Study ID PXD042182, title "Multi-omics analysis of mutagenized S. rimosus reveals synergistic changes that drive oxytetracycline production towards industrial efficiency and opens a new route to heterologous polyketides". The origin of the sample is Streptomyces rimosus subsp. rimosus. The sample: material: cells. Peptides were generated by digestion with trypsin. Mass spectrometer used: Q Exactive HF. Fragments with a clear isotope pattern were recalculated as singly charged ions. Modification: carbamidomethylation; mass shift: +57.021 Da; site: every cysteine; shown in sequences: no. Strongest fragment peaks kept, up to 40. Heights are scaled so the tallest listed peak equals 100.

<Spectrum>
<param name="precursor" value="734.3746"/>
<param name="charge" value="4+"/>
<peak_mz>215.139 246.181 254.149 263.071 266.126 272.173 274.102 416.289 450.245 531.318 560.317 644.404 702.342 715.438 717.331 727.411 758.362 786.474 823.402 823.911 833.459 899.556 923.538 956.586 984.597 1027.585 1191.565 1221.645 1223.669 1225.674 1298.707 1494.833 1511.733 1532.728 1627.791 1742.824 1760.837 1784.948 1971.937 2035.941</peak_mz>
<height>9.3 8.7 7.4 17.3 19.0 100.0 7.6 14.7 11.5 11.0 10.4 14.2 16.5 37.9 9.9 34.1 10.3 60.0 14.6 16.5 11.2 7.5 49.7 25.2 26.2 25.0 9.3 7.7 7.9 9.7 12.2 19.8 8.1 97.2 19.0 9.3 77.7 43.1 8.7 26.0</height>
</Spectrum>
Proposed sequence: HQAIVGNIGHFDNEIDM[Oxidation]AGLAAIDGIVK (very high)
Chemical formula: C128H204N36O41S; Monoisotopic mass: 2933.4705 Da; Mass error: -0.4 ppm; Explained intensity: 58%; Bonds covered: 15 of 27; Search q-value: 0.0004; Protein: Adenosylhomocysteinase (ahcY, A0ABY3Z5Q4); Location: 344-371; Taxon: Streptomyces rimosus; Residues the ladder does not order: H1-Q2, A3-I4, V5-I8, G9-N13, M17-A18, G25-I26, V27-K28
What each peak is: b14 (1532.728); b16 (1760.837); y8 (786.474); y7 (715.438); b19 (2035.941); y10 (956.586); b2 (266.126); b15-H2O (1627.791); DM[Oxidation] internal (263.071); b13++ (702.342); b15++ iso1 (823.911); y4 (416.289); b15++ (823.402); y6 (644.404); b4 (450.245); b8 (833.459); y5 (531.318); b14-NH3++ (758.362); y13-CH4SO (1225.674); b16-H2O (1742.824); y2 (246.181); b19-CH4SO (1971.937); y9 (899.556)